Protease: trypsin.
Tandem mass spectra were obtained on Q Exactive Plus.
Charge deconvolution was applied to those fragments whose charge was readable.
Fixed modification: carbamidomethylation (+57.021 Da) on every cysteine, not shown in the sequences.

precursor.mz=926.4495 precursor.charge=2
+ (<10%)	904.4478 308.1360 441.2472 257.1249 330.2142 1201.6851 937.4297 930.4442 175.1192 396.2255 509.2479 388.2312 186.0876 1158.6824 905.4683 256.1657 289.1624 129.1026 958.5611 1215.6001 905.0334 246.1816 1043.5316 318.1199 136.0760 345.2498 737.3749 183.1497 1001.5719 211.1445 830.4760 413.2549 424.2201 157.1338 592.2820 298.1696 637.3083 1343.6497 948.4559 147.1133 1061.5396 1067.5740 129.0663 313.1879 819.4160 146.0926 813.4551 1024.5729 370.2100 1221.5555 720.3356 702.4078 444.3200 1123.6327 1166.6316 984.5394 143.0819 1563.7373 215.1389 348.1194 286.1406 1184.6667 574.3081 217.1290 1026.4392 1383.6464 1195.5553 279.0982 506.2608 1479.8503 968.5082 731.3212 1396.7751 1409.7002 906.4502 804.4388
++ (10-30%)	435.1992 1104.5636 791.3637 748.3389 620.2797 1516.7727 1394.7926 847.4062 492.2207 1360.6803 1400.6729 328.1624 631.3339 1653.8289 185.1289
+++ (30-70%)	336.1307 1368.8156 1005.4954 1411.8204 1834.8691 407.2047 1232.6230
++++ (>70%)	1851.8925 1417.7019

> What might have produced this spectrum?
  [Gln->pyro-Glu]-QSHVGQQVTLCGWVNR [0.99]

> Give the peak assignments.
{"y1 +R": 175.12, "y2 +N": 289.16, "y3 +V": 388.23, "y4 +W": 574.31, "y5 +G": 631.33, "y6 +C": 791.36, "y7 +L": 904.45, "y8 +T": 1005.50, "y9 +V": 1104.56, "y10 +Q": 1232.62, "y11 +Q": 1360.68, "y12 +G": 1417.70, "y13 +V": 1516.77, "y14 +H": 1653.83, "b3 +[Gln->pyro-Glu]-QSH": 336.13, "b4 +V": 435.20, "b5 +G": 492.22, "b6 +Q": 620.28, "b7 +Q": 748.34, "b8 +V": 847.41, "b9 +T": 948.46, "b10 +L": 1061.54, "b14": 1563.74, "y10-NH3": 1215.60, "y11-NH3": 1343.65, "y12-NH3": 1400.67, "b3-H2O": 318.12, "b9-H2O": 930.44, "b10-H2O": 1043.53, "a3": 308.14, "a4": 407.20, "a6": 592.28, "a7": 720.34, "a8": 819.42, "parent": 1851.89, "internal GQ": 186.09, "internal TL": 215.14, "internal QQ": 257.12}

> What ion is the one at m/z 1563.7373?
The peak at m/z 1563.7373 is the ion b14, which here means the first 14 residues (QSHVGQQVTLCGWV), charge 1+.

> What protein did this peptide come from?
Aspartate--tRNA ligase (aspS, A0A7H8UFR6), residues 11 to 26; number of other genes with the same peptide: 2.